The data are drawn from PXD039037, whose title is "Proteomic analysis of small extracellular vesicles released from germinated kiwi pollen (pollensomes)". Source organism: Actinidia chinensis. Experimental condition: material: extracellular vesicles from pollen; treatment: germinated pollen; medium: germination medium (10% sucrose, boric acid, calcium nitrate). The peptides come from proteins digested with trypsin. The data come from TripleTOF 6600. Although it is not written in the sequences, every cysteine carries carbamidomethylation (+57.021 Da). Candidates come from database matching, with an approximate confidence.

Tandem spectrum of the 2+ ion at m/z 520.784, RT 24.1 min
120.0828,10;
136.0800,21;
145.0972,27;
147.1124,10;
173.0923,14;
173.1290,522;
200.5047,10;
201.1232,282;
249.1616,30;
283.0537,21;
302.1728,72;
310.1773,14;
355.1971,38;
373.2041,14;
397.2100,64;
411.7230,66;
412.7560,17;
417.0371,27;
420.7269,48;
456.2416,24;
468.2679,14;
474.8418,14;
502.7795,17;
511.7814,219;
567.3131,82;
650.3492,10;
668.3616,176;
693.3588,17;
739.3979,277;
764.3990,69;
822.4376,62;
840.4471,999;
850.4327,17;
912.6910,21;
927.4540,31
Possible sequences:
* SLTATGISYK | 99%
Modified residues: none; Formula: C46H77N11O16; Matched intensity: 90%; Bond coverage: 7 of 9; Neutral mass: 1039.553 Da; Order not shown by the fragments: S1-L2, G6-I7
Assigned peaks:
147.1124  y1
310.1773  y2
397.2100  y3
567.3131  y5
668.3616  y6
739.3979  y7
840.4471  y8
420.7269  y8++
201.1232  b2
302.1728  b3
373.2041  b4
650.3492  y6-H2O
822.4376  y8-H2O
411.7230  y8-H2O++
468.2679  y9-H2O++
355.1971  b4-H2O
456.2416  b5-H2O
173.1290  a2
511.7814  prec-H2O++
145.0972  int. TA-CO
173.0923  int. TA